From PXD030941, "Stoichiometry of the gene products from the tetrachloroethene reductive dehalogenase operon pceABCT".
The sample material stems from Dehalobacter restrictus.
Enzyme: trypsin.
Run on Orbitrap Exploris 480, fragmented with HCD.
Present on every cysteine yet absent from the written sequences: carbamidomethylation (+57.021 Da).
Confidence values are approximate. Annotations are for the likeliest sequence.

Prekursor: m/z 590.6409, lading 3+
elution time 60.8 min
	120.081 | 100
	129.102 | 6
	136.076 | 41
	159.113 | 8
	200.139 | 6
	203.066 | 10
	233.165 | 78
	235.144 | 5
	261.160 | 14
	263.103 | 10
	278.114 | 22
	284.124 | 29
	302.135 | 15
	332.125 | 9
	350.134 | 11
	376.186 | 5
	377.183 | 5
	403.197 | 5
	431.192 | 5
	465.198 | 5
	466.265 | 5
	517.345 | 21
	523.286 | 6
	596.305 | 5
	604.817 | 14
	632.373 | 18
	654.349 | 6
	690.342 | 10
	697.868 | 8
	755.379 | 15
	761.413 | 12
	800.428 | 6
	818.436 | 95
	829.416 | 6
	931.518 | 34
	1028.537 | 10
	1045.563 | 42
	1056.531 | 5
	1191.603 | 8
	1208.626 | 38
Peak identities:
120.081  imm(F)
129.102  y1-H2O
136.076  imm(Y)
200.139  y3-NH3(2+)
203.066  internal DS
233.165  a2
261.160  b2
263.103  internal FD
278.114  internal YN
284.124  internal DSV-H2O
302.135  internal DSV
332.125  internal FDS-H2O
350.134  internal FDS
376.186  b3
377.183  internal VYN
465.198  internal DSVY
466.265  y8(2+)
517.345  y4
523.286  y9(2+)
596.305  y10-NH3(2+)
604.817  y10(2+)
632.373  y5
654.349  y11(2+)
697.868  y12(2+)
755.379  y13(2+)
761.413  y6
800.428  y7-H2O
818.436  y7
931.518  y8
1028.537  y9-NH3
1045.563  y9
1191.603  y10-NH3
1208.626  y10
Suggested sequence: LFDSVYNLGEDTIRK
Chance of being right: 0.99
Lower-ranked matches: none in contention
PTMs: none
Formula: C79H124N20O26
Monoisotopic mass: 1768.8996 Da
Error: +0.7 ppm
Explained intensity: 94%
Bond coverage: 10 of 14
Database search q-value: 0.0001
Organism: Dehalobacter restrictus
Neutral mass: 1768.901 Da